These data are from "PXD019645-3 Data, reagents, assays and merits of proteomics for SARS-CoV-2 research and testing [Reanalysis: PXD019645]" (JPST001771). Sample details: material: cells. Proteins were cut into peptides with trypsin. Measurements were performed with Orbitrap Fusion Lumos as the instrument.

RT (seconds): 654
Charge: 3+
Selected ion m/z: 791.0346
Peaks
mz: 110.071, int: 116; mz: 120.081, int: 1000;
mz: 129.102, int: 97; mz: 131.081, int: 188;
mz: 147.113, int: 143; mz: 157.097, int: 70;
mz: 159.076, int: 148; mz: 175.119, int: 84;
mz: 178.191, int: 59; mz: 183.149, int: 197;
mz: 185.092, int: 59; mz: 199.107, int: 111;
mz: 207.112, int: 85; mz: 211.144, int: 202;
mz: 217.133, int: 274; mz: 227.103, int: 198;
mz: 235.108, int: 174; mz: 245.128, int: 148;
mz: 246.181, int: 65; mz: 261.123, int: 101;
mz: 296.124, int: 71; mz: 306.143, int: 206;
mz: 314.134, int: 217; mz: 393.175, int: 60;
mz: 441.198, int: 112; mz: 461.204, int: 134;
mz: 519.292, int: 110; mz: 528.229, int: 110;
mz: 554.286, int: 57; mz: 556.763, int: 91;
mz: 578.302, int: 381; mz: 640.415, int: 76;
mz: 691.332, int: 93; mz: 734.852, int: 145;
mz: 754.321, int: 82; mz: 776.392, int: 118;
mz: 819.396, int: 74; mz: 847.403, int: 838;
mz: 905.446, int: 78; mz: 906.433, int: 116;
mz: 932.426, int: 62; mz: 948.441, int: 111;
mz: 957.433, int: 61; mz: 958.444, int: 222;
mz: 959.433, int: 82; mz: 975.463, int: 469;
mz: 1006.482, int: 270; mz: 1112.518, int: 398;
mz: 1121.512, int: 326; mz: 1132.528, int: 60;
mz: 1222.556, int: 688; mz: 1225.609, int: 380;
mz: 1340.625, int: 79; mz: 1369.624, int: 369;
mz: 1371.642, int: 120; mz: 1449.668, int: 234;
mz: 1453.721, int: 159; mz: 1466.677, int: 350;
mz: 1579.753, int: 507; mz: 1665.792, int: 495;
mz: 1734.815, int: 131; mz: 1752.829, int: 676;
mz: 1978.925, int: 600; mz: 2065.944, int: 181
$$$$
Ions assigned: 175.119 = y1 +R, 578.302 = y5, 847.403 = y8 +GPD, 975.463 = y9 +Q, 1112.518 = y10 +H, 556.763 = y10 2+, 1225.609 = y11 +L, 1340.625 = y12 +D, 1453.721 = y13 +L, 1665.792 = y15 +PD, 1752.829 = y16 +S, 1978.925 = y18 +PE, 2065.944 = y19 +S, 159.076 = b2 +SA, 306.143 = b3 +F, 393.175 = b4 +S, 958.444 = y9-NH3, 1734.815 = y16-H2O, 932.426 = y17-H2O 2+, 131.081 = a2, 157.097 = int. SP-CO, 185.092 = int. SP, 199.107 = int. PE-CO, 207.112 = int. FS-CO, 227.103 = int. PE, 235.108 = int. FS, 296.124 = int. SPE-H2O, 314.134 = int. SPE, 441.198 = int. PDLD, 461.204 = int. FSPE, 110.071 = immonium H, 120.081 = immonium F
Potential peptides:
* SAFSPESPDLDLHQGPDFQGAR, probability 0.99
Modified residues: none
Calculated monoisotopic mass: 2370.0877 Da
Precursor mass error: -2.4 ppm
Intensity explained: 60%
Bonds covered: 13 of 21
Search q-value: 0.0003
Precursor neutral mass: 2370.082 Da